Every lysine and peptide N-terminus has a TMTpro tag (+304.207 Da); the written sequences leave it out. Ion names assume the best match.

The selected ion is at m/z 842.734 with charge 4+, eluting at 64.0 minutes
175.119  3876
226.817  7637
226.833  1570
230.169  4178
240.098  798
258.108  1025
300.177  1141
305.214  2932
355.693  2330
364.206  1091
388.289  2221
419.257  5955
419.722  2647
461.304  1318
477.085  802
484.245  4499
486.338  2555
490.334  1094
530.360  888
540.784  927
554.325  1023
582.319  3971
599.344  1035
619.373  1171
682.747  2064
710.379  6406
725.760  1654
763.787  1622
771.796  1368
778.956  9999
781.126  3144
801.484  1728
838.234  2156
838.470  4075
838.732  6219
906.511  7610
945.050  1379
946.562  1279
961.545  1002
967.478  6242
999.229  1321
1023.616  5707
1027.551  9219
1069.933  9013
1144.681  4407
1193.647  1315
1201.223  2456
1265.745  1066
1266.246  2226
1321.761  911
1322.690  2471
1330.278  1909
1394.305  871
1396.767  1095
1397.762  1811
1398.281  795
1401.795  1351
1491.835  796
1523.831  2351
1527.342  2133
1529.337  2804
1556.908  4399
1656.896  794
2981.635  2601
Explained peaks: 175.119 [y(1)+]; 486.338 [y(4)+]; 1027.551 [y(9)+]; 1556.908 [y(11)+]; 778.956 [y(11)++]; 1023.616 [y(13)++]; 682.747 [y(13)+++]; 725.760 [y(14)+++]; 1144.681 [y(15)++]; 1201.223 [y(16)++]; 1265.745 [y(17)++]; 419.257 [b(1)+]; 582.319 [b(2)+]; 710.379 [b(3)+]; 967.478 [b(5)+]; 1193.647 [b(7)+]; 1322.690 [b(8)+]; 906.511 [b(10)++]; 781.126 [b(12)+++]; 999.229 [b(18)+++]; 554.325 [a(2)+]; 838.234 [prec-H2O++++]; 838.470 [prec-NH3++++]; 240.098 [int. QE-H2O]; 258.108 [int. QE]; 490.334 [int. GK]; 530.360 [int. KP]; 619.373 [int. EGK]; 305.214 [tag ion]; 1266.246 [y(17)++ isotope]
Suggested sequence: NYQQELLEGKPKPNNSELVVR (near certain, 99%)
PTMs: only the fixed ones; Formula: C131[13C]21H250N34[15N]6O44; Order not shown by the fragments: G9-K10, P11-K12, P13-E17

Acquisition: The sample was digested using trypsin. The mass spectrometer was Orbitrap Fusion Lumos.